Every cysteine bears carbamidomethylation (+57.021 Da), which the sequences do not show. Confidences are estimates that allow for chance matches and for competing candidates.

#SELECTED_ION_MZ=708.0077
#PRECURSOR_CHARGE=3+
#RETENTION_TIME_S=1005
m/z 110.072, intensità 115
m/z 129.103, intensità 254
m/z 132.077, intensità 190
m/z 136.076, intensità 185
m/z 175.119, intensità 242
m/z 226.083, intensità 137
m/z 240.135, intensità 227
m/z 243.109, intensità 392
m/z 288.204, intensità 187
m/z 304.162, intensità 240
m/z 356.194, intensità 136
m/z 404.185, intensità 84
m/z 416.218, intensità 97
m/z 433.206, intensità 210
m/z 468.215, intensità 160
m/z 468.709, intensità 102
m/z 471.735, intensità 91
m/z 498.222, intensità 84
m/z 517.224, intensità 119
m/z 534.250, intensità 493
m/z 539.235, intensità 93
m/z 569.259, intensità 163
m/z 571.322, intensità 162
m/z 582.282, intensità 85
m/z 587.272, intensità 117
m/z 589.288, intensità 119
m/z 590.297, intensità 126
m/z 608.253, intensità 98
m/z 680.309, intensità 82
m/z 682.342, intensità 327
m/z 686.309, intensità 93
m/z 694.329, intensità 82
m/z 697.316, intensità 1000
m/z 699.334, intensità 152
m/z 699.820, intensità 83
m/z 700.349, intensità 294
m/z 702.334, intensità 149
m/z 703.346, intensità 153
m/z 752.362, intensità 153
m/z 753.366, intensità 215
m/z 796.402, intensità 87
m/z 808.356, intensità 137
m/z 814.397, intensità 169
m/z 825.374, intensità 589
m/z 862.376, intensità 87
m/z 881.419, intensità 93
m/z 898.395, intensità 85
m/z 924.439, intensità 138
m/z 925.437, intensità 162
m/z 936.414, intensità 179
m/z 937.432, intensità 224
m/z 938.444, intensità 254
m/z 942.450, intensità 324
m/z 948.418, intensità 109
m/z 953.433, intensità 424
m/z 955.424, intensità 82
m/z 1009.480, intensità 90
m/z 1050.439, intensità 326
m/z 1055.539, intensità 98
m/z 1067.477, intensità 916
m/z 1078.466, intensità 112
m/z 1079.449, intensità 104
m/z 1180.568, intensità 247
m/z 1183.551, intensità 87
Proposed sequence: EKEEAINQLNQQYTEER
Posterior probability: 99%
Elemental formula: C88H140N26O35; Cleavages seen: 12 of 16; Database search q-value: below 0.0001
Labelled peaks: 175.119 (y1); 304.162 (y2); 433.206 (y3); 534.250 (y4); 697.316 (y5); 825.374 (y6); 953.433 (y7); 1067.477 (y8); 1180.568 (y9); 587.272 (b5); 700.349 (b6); 814.397 (b7); 942.450 (b8); 471.735 (b8^2+); 1055.539 (b9); 517.224 (y4-NH3); 808.356 (y6-NH3); 404.185 (y6-H2O^2+); 936.414 (y7-NH3); 468.215 (y7-H2O^2+); 468.709 (y7-NH3^2+); 1050.439 (y8-NH3); 240.135 (b2-H2O); 498.222 (b4-H2O); 569.259 (b5-H2O); 682.342 (b6-H2O); 924.439 (b8-H2O); 925.437 (b8-NH3); 702.334 (precursor-NH3^3+); 243.109 (internal NQ); 356.194 (internal INQ); 136.076 (immonium Y)

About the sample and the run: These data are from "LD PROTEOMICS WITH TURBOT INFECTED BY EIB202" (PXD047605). The sample is from Scophthalmus maximus. Sample details: material: liver lipid droplets; time: 48 hours post-injection; treatment: PBS injection (control). Digestion of the proteins employed trypsin. For these measurements the instrument was Q Exactive HF and fragmentation was done by HCD.